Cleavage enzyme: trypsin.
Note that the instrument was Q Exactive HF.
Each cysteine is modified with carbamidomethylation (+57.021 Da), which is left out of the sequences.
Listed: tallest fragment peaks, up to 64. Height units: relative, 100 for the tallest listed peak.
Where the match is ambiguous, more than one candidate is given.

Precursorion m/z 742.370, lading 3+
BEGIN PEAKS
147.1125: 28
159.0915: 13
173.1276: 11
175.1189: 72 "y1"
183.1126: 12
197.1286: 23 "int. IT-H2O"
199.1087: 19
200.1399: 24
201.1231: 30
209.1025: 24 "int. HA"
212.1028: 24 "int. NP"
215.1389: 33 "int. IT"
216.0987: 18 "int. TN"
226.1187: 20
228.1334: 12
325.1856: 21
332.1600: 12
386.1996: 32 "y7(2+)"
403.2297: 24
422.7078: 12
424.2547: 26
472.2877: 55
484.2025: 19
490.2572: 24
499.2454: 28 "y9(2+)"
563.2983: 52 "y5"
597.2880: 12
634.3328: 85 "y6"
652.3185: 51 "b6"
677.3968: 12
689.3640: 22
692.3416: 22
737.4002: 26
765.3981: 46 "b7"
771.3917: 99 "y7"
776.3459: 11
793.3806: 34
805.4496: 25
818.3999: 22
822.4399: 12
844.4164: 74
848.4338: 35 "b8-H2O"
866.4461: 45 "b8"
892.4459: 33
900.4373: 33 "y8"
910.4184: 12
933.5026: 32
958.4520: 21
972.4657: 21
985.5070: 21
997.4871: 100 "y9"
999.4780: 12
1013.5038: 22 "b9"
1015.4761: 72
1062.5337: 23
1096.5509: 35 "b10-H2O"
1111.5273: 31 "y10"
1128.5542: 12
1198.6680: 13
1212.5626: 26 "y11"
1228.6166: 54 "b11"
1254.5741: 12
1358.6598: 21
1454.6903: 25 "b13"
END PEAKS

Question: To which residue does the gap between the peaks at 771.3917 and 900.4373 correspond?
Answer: Subtraction gives 129.0456, which matches the residue mass of glutamate (E) (129.0426).

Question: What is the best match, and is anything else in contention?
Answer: SRGFGFITFTNPEHASVAMR
Certainty: 99%
Next best: none

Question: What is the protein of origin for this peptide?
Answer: RNA-binding protein 3 (RBM3, P98179), residues 46 to 65.

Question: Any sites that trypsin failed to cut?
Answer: Missed after R2; count 1.

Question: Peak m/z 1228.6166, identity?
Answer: The ion observed at m/z 1228.6166 is b11. It represents the first 11 residues (SRGFGFITFTN), charge 1+.